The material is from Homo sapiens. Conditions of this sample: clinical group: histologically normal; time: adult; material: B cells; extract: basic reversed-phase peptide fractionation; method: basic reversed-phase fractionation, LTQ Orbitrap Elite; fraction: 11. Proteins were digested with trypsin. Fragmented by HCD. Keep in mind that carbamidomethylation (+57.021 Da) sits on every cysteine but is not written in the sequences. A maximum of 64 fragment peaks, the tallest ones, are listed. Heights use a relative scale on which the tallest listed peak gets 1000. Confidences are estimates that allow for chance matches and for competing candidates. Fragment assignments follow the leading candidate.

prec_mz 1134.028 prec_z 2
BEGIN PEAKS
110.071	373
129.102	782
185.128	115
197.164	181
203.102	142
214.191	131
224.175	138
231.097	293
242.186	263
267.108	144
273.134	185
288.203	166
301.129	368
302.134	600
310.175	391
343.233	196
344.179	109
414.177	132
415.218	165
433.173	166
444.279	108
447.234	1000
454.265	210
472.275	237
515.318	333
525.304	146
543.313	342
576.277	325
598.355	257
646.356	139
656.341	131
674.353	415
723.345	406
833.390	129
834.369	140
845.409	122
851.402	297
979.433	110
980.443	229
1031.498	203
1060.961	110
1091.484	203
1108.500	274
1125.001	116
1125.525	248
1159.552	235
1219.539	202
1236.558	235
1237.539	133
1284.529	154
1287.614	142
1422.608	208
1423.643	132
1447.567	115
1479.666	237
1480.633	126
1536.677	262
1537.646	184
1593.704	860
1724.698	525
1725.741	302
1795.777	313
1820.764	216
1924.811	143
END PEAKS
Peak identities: 310.175 [y2 +YK], 447.234 [y3 +H], 576.277 [y4 +E], 723.345 [y5 +F], 851.402 [y6 +Q], 980.443 [y7 +E], 1108.500 [y8 +Q], 1236.558 [y9 +Q], 1479.666 [y11 +GW], 1536.677 [y12 +G], 1593.704 [y13 +G], 1795.777 [y15 +AM], 1924.811 [y16 +E], 242.186 [b2 +KL], 343.233 [b3 +T], 472.275 [b4 +E], 543.313 [b5 +A], 674.353 [b6 +M], 845.409 [b9 +GGG], 1031.498 [b10 +W], 1159.552 [b11 +Q], 1287.614 [b12 +Q], 979.433 [b17^2], 129.102 [y1-H2O], 833.390 [y6-H2O], 834.369 [y6-NH3], 1091.484 [y8-NH3], 1219.539 [y9-NH3], 224.175 [b2-H2O], 454.265 [b4-H2O], 525.304 [b5-H2O], 656.341 [b6-H2O], 214.191 [a2], 444.279 [a4], 515.318 [a5], 646.356 [a6], 1125.525 [p-NH3^2], 203.102 [int. TE-CO], 231.097 [int. TE], 267.108 [int. EH], 273.134 [int. HY-CO], 301.129 [int. HY], 302.134 [int. TEA], 344.179 [int. LTE], 414.177 [int. FEH], 415.218 [int. LTEA], 433.173 [int. TEAM], 110.071 [imm. H]
Top hit: KLTEAMGGGWQQEQFEHYK, very high
Modified residues: none; Molecular formula: C101H147N27O31S; Theoretical neutral mass: 2266.0477 Da; Cleavages seen: 16 of 18; Protein: Switch-associated protein 70 (SWAP70, Q9UH65); Species: Homo sapiens